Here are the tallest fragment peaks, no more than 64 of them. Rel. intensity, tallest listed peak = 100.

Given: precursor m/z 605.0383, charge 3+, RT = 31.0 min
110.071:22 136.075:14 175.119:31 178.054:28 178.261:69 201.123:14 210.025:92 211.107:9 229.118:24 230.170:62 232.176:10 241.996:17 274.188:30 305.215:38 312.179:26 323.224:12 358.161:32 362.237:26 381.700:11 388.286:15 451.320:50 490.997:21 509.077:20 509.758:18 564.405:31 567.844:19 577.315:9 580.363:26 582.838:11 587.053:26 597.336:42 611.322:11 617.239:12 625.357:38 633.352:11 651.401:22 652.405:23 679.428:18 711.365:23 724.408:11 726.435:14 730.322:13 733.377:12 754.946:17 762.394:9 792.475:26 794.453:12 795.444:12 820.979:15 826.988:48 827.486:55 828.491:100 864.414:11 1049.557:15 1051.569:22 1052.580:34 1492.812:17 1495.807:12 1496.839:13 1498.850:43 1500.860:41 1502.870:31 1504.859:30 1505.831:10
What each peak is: 451.320 (y1 +K[TMTpro]); 564.405 (y2 +L); 679.428 (y3 +D); 794.453 (y4 +D); 726.435 (y7^2 +PQK[TMTpro]); 362.237 (b1 +[TMTpro]-G); 567.844 (b5^2); 625.357 (b6^2 +D); 274.188 (y2-NH3^2); 305.215 (intact tag)
Peptide matches: {"[TMTpro]-GPQK[TMTpro]DDLK[TMTpro]": 0.80, "[TMTpro]-GPK[TMTpro]NEVEK[TMTpro]": 0.10}
Another sequence also explains some of the peaks.
Observed mass: 1812.093 Da

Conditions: Sample: Mus musculus. Sample details: material: heart. The peptides come from proteins digested with trypsin. The instrument was Orbitrap Fusion Lumos, and the fragmentation method was HCD.